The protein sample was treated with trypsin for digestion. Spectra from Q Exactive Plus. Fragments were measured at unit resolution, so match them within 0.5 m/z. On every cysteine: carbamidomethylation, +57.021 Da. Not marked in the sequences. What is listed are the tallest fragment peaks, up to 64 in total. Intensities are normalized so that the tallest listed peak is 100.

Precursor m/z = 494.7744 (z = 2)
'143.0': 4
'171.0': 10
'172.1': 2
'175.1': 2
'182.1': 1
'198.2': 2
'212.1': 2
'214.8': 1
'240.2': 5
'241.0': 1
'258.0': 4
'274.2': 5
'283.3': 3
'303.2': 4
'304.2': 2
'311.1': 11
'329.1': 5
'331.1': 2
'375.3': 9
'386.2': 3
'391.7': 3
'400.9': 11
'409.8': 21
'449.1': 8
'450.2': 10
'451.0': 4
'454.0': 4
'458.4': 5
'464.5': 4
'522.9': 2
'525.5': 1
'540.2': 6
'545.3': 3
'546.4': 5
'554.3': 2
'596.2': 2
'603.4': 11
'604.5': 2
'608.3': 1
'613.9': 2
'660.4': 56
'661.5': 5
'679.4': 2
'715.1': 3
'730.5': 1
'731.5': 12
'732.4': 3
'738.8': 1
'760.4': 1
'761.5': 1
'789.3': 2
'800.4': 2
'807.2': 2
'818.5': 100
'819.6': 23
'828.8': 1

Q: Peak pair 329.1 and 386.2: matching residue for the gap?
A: The difference is 57.1, which corresponds to glycine (G), residue mass 57.0.

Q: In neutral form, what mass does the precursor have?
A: Subtract 1.00728 from the m/z and multiply the result by 2: 987.534 Da.

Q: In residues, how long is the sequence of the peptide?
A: 10 amino acid residues.

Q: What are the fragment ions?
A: y2 +VR 274.2, y3 +T 375.3, y5 +DL 603.4, y6 +G 660.4, y7 +A 731.5, y8 +S 818.5, y8 2+ 409.8, b2 +AV 171.0, b3 +S 258.0, b4 +A 329.1, b5 +G 386.2, y8-H2O 800.4, y8-H2O 2+ 400.9, y9-H2O 2+ 450.2, b3-H2O 240.2, b4-H2O 311.1, a2 143.0, y5 M+1 604.5, y6 M+1 661.5, y7 M+1 732.4, y8 M+1 819.6

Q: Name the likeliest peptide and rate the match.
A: AVSAGDLTVR
Est. probability: 99%